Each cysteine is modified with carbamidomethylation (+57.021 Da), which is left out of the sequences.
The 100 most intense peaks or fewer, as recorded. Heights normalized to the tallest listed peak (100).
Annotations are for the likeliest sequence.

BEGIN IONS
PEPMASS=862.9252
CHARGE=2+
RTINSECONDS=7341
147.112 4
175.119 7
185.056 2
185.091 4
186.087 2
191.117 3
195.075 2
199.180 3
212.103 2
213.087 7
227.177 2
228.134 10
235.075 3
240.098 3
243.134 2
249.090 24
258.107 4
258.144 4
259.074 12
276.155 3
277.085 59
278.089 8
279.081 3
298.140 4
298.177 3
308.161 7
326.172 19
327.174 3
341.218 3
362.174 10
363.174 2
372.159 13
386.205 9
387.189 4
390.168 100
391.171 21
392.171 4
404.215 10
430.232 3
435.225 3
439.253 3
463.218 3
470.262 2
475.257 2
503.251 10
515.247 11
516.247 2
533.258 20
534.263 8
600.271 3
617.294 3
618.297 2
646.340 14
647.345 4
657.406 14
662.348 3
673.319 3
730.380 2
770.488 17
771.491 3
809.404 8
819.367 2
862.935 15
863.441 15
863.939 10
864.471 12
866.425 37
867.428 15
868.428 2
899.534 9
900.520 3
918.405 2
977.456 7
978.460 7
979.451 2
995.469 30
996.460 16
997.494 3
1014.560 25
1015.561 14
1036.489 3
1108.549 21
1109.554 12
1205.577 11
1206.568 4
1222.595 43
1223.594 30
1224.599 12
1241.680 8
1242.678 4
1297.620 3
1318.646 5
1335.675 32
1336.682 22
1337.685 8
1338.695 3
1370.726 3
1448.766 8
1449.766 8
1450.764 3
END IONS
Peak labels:
147.11	y1 +K
276.16	y2 +E
404.22	y3 +Q
533.26	y4 +E
646.34	y5 +I
809.40	y6 +Y
866.43	y7 +G
995.47	y8 +E
1108.55	y9 +L
1222.60	y10 +N
1335.68	y11 +I
1448.77	y12 +I
277.09	b2 +M(ox)E
390.17	b3 +I
503.25	b4 +I
617.29	b5 +N
730.38	b6 +L
258.14	y2-18
386.21	y3-18
387.19	y3-17
515.25	y4-18
977.46	y8-18
1205.58	y10-17
1318.65	y11-17
213.09	b2-64
259.07	b2-18
326.17	b3-64
372.16	b3-18
439.25	b4-64
600.27	b5-17
249.09	a2
362.17	a3
475.26	a4
199.18	internal II-28
227.18	internal II
228.13	internal IN
240.10	internal EQ-18
243.13	internal EI
258.11	internal EQ
341.22	internal IIN
463.22	internal LEGY
470.26	internal EIIN
278.09	b2 iso1
327.17	b3-64 iso1
363.17	a3 iso1
391.17	b3 iso1
392.17	b3 iso2
516.25	y4-18 iso1
534.26	y4 iso1
618.30	b5 iso1
647.35	y5 iso1
867.43	y7 iso1
868.43	y7 iso2
978.46	y8-18 iso1
1109.55	y9 iso1
1223.59	y10 iso1
1224.60	y10 iso2
1336.68	y11 iso1
1337.69	y11 iso2
1338.70	y11 iso3
1449.77	y12 iso1
1450.76	y12 iso2
Best match: M(ox)EIINLEGYIEQEK
Assignment confidence: 99%
Modifications: oxidation on M1 | Elemental formula: C75H121N17O27S | Calculated monoisotopic mass: 1723.8339 Da | Matched intensity: 76% | Source protein: Lon protease (lon, A0A161PEK6) | Taxon: Bdellovibrio bacteriovorus | Order not shown by the fragments: M1-E2

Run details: Whole cell extracts or sucrose-gradient fractions digested with LysC/trypsin (iST PreOmics kit); nano-LC C18 with DMSO/formic acid gradients; data-dependent positive mode on Q Exactive (HCD) or LTQ Orbitrap Velos (CID); MaxQuant label-free quantification. The sample: organism: Bdellovibrio bacteriovorus; material: cells; extract: whole cell extract; method: Q Exactive, HCD, 120 min gradient. The proteins were cleaved with trypsin. The fragments were produced by HCD.